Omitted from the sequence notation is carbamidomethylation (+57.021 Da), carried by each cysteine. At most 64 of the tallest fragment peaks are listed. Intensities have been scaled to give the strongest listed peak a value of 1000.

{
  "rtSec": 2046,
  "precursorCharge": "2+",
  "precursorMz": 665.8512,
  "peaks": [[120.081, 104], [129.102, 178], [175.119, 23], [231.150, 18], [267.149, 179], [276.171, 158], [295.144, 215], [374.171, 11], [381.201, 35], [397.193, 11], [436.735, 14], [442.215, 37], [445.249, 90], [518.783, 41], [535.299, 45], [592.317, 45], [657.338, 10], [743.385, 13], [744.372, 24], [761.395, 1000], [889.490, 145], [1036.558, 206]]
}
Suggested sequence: FFFKPEFVNR - 99%
Mods: none
Elemental formula: C67H91N15O14
Bond coverage: 6 of 9
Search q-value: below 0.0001
Protein: Chaperone protein ClpB (clpB, A0A0D8FVV8)
Fragment matches: 120.081 = F immonium, 175.119 = y1, 267.149 = a2, 276.171 = int(FK), 295.144 = b2, 374.171 = int(PEF), 381.201 = y6(2+), 436.735 = y7-NH3(2+), 442.215 = b3, 445.249 = y7(2+), 518.783 = y8(2+), 535.299 = y4, 592.317 = y9(2+), 657.338 = p-NH3(2+), 743.385 = y6-H2O, 744.372 = y6-NH3, 761.395 = y6, 889.490 = y7, 1036.558 = y8

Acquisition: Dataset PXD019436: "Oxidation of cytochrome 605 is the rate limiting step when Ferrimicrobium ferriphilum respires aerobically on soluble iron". Sample origin: Ferrimicrobium acidiphilum DSM 19497. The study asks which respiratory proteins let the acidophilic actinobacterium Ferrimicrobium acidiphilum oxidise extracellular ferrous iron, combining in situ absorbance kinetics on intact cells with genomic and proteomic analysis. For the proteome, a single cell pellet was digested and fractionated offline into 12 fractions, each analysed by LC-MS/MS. Sample conditions: strain: DSM 19497; material: cells. Cleavage enzyme: trypsin. Fragment spectra were generated by HCD and measured on Orbitrap Fusion.